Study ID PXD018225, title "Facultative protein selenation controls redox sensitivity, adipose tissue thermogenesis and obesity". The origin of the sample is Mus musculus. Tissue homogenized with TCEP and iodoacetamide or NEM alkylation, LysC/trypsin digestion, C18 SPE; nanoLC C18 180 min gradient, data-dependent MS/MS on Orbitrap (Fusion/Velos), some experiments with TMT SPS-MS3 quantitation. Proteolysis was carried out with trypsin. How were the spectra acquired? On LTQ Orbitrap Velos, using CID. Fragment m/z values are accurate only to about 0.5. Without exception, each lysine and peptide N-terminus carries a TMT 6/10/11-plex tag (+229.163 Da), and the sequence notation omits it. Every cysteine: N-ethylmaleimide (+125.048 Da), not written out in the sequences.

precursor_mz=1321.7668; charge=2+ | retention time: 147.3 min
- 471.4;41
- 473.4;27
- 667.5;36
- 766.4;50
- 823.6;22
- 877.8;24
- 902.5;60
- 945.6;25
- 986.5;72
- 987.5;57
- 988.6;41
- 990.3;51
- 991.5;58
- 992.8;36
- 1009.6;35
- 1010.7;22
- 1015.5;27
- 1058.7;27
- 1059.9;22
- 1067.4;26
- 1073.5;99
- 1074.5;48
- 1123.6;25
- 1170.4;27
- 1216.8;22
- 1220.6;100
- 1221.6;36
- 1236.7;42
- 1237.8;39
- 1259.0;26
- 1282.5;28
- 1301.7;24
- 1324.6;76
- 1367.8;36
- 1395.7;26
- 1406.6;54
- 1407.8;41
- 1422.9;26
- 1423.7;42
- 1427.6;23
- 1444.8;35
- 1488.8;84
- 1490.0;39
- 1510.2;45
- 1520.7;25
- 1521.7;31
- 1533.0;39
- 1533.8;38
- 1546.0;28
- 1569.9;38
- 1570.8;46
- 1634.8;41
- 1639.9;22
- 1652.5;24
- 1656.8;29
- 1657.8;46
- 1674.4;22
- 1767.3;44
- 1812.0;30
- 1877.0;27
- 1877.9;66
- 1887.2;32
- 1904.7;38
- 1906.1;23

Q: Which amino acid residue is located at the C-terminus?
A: K = lysine.

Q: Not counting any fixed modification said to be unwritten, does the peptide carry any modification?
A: Modifications to report: none.

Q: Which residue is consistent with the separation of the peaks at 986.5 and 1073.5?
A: A difference of 87.0 is observed; it matches serine (S), residue mass 87.0.

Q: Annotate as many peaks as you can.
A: {"986.5": "y7", "1073.5": "y8", "1220.6": "y9", "1406.6": "y10", "1520.7": "y11", "1877.0": "y15", "667.5": "b4", "766.4": "b5", "823.6": "b6", "1009.6": "b8", "1236.7": "b10", "1422.9": "b11", "1569.9": "b12", "1656.8": "b13", "991.5": "b8-H2O", "1639.9": "b13-NH3", "987.5": "y7 isotope", "1010.7": "b8 isotope", "1074.5": "y8 isotope", "1221.6": "y9 isotope", "1237.8": "b10 isotope", "1407.8": "y10 isotope"}

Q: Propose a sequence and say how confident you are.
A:
* QIPVVGSVLNWFSPVQASQK	0.99

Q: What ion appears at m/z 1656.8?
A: The peak at m/z 1656.8 is b13: the first 13 residues (QIPVVGSVLNWFS), charge 1+.